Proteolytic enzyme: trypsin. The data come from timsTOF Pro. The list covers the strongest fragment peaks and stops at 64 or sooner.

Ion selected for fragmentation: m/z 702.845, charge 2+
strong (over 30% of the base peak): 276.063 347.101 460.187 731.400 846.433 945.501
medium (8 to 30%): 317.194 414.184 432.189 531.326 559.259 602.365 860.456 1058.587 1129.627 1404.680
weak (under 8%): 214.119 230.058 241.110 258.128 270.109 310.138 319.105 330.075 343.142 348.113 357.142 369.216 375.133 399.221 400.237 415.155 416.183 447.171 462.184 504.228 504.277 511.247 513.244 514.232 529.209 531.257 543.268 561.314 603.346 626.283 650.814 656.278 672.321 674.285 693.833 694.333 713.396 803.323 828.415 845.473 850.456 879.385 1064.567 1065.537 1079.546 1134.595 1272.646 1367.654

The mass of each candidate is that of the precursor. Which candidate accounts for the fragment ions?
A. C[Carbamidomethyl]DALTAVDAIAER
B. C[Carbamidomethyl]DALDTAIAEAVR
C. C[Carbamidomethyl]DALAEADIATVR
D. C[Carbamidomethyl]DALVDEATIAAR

The answer is D.

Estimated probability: 99%
Ions assigned: 317.194 = y3 | 531.326 = y5 | 602.365 = y6 | 731.400 = y7 | 846.433 = y8 | 945.501 = y9 | 1058.587 = y10 | 1129.627 = y11 | 276.063 = b2 | 347.101 = b3 | 460.187 = b4 | 559.259 = b5 | 674.285 = b6 | 803.323 = b7 | 713.396 = y7-H2O | 828.415 = y8-H2O | 656.278 = b6-H2O | 319.105 = a3 | 432.189 = a4 | 531.257 = a5 | 693.833 = p-H2O(2+) | 694.333 = p-NH3(2+) | 1404.680 = p